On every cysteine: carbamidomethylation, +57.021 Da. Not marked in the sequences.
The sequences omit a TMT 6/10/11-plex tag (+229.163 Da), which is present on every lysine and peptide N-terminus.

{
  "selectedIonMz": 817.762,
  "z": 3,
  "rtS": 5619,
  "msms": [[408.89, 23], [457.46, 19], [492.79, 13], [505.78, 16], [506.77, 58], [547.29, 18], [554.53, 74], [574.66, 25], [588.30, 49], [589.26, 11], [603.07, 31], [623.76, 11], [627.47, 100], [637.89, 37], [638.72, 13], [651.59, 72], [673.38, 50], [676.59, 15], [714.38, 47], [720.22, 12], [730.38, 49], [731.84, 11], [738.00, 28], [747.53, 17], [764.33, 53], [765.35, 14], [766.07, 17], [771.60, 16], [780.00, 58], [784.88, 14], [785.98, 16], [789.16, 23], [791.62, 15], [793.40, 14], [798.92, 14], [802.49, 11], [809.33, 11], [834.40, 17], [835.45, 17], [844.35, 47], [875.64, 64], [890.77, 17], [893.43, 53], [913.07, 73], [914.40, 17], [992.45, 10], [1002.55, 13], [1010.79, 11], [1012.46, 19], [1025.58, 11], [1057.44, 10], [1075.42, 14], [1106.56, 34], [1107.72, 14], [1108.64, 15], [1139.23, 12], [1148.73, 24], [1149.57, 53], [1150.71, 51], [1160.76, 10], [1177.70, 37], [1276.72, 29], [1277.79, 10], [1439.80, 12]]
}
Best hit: FAEGIQHYVANVEHPQVQR, probability 99%
Modified residues: only the fixed ones; Molecular formula: C107[13C]4H168N31[15N]O31; Matched intensity: 54%; Backbone bonds with an ion: 14 of 18; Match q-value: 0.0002; Protein match: Uncharacterized protein (PAPYR_7483, A0ABQ8UD57); Position in protein: 202-220
Fragment assignments:
b7^2+ 506.77
b8^2+ 588.30
y5 627.47
b9^2+ 637.89
b10^2+ 673.38
b11^2+ 730.38
b5 747.53
y6 764.33
y6 iso1 765.35
b12^2+ 780.00
y13^2+ 789.16
b13^2+ 844.35
b6 875.64
y7 893.43
b14^2+ 913.07
y8 992.45
y17^2+ 1002.55
b7 1012.46
b16^2+ 1025.58
b17^2+ 1075.42
y9 1106.56
y9 iso1 1107.72
b18^2+ 1139.23
y10 1177.70
y11 1276.72
y11 iso1 1277.79
y12 1439.80

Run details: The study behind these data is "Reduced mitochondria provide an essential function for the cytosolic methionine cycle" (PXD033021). Source species: Paratrimastix pyriformis. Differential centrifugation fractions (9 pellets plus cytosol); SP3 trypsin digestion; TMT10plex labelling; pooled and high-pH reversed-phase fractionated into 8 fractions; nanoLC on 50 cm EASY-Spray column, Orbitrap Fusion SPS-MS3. Sample details: material: cells; tmt channels: differential centrifugation subcellular fractions (LOPIT). The digest was prepared with trypsin. For these measurements the instrument was Orbitrap Fusion and fragmentation was done by CID. Fragment masses are of low resolution, good to about 0.5 m/z.